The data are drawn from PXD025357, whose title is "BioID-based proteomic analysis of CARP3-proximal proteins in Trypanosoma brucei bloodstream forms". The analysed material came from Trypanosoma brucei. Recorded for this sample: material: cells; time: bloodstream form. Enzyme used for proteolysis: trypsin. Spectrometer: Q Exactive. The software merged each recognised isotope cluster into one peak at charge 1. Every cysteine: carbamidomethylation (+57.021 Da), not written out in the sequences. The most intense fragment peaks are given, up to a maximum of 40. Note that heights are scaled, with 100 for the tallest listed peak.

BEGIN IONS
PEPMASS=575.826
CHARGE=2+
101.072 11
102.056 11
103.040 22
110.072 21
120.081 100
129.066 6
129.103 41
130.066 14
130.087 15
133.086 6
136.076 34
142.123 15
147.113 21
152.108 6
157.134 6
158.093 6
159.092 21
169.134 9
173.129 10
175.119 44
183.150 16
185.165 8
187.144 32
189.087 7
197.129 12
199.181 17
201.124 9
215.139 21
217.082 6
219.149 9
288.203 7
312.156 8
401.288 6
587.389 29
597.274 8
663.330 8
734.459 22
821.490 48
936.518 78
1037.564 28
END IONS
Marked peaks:
175.119,y1 +R
288.203,y2 +L
401.288,y3 +L
587.389,y5 +SV
734.459,y6 +F
821.490,y7 +S
936.518,y8 +D
1037.564,y9 +T
215.139,b2 +LT
158.093,y1-NH3
197.129,b2-H2O
312.156,b3-H2O
187.144,a2
189.087,internal-TD-CO
217.082,internal-TD
120.081,imm F
Best match: LTDSFSVLLR [very high, 99%]
Modified residues: none
Chemical formula: C52H87N13O16
Bonds covered: 8 of 9
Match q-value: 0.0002
Protein: Uncharacterized protein (Tb10.389.0860, Q388X1)
Taxon: Trypanosoma brucei
Order taken from the database: S6-V7